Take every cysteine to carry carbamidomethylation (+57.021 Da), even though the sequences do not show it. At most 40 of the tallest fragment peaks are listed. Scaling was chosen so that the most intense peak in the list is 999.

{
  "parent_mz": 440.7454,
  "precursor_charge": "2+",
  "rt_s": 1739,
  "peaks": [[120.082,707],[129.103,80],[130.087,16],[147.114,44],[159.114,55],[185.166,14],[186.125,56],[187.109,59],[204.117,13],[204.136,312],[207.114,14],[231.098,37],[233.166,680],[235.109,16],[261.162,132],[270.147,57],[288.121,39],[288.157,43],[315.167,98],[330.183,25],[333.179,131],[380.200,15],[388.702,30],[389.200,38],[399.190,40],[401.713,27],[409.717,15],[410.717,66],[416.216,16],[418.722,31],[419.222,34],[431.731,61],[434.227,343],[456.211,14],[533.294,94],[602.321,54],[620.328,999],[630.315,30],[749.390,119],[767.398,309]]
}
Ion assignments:
y(1) +K 147.114
y(2) +G 204.136
y(3) +E 333.179
y(4) +T 434.227
y(5) +V 533.294
y(6) +S 620.328
y(7) +F 767.398
b(2) +LF 261.162
y(1)-H2O 129.103
y(1)-NH3 130.087
y(2)-H2O 186.125
y(2)-NH3 187.109
y(3)-H2O 315.167
y(4)-H2O 416.216
y(6)-H2O 602.321
y(7)-H2O 749.390
b(3)-H2O 330.183
a(2) 233.166
int FS-CO 207.114
int TE 231.098
int FS 235.109
int SVT-H2O 270.147
int TEG 288.121
int SVT 288.157
Imm-F 120.082
Candidate peptides:
- LFSVTEGK 99%
PTMs: none
Matched intensity: 90%
Cleavages seen: 7 of 7
Stretches of unproven order: none

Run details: The specimen is from Homo sapiens. Which fragmentation method? HCD.